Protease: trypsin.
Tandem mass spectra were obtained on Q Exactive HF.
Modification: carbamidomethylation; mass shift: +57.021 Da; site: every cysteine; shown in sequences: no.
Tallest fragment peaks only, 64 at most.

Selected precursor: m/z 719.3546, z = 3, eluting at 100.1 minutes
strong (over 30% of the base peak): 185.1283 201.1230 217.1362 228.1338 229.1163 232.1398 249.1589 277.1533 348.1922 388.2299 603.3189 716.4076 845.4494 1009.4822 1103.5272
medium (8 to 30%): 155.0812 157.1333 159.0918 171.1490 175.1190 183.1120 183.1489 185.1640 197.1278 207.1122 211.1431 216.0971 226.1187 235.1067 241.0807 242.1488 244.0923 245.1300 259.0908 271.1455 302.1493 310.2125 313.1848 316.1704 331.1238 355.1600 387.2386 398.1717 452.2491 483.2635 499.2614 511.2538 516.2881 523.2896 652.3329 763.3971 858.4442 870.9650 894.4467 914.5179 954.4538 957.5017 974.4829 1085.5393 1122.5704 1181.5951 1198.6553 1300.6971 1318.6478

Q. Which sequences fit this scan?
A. IYAYISDGAVEEEISQGVGR
Assignment confidence: very strong, 99%

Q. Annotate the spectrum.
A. 175.1190 y1, 232.1398 y2, 388.2299 y4, 516.2881 y5, 603.3189 y6, 716.4076 y7, 845.4494 y8, 974.4829 y9, 1103.5272 y10, 277.1533 b2, 348.1922 b3, 511.2538 b4, 954.4538 b9, 499.2614 y5-NH3, 249.1589 a2, 228.1338 int GAV, 244.0923 int DGA, 331.1238 int SDGA, 398.1717 int YAY

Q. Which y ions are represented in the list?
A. y1, y2, y4, y5, y6, y7, y8, y9 and y10.

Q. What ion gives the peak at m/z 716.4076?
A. The peak at m/z 716.4076 is the ion y7, which here means the last 7 residues (ISQGVGR), charge 1+.